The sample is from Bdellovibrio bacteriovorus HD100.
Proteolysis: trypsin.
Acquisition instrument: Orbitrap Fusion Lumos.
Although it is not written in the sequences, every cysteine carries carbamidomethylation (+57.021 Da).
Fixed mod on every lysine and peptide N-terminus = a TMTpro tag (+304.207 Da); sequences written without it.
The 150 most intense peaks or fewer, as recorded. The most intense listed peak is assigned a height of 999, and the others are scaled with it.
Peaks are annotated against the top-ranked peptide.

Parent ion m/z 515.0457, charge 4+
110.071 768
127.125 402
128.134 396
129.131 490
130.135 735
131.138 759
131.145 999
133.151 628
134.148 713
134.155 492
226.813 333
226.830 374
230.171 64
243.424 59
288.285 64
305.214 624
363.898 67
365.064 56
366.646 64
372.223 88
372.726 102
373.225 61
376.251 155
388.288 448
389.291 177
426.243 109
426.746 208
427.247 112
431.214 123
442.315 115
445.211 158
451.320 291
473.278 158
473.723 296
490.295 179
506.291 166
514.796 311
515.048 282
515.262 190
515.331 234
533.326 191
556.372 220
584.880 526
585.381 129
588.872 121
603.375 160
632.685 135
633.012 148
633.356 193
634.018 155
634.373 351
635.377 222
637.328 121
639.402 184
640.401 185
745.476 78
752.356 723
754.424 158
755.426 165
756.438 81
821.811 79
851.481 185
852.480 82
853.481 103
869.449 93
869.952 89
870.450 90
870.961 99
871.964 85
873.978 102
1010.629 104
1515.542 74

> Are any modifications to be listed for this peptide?
Modifications to report: none.

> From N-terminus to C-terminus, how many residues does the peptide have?
A total of 10 residues.

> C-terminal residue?
Lysine (K)

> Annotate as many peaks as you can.
451.320  y1
442.315  y2^2
556.372  y4^2
584.880  y5^2
506.291  b2
637.328  b3
752.356  b4
445.211  b5^2
473.723  b6^2
515.048  p^4
110.071  immonium H
305.214  cleaved tag
127.125  tag reporter
128.134  tag reporter
129.131  tag reporter
130.135  tag reporter
131.138  tag reporter
131.145  tag reporter
133.151  tag reporter
134.148  tag reporter
134.155  tag reporter
585.381  y5^2 iso1

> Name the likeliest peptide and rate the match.
NSMDHGVEKK (0.99)

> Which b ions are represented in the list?
b2, b3, b4, b5 and b6.

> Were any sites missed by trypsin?
Yes, 1; the enzyme did not cut after K9.

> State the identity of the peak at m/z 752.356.
What appears at m/z 752.356 is b4, namely the first 4 residues (NSMD), charge 1+.

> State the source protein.
histidine kinase (cheA, Q6MHS1), residues 379 to 388.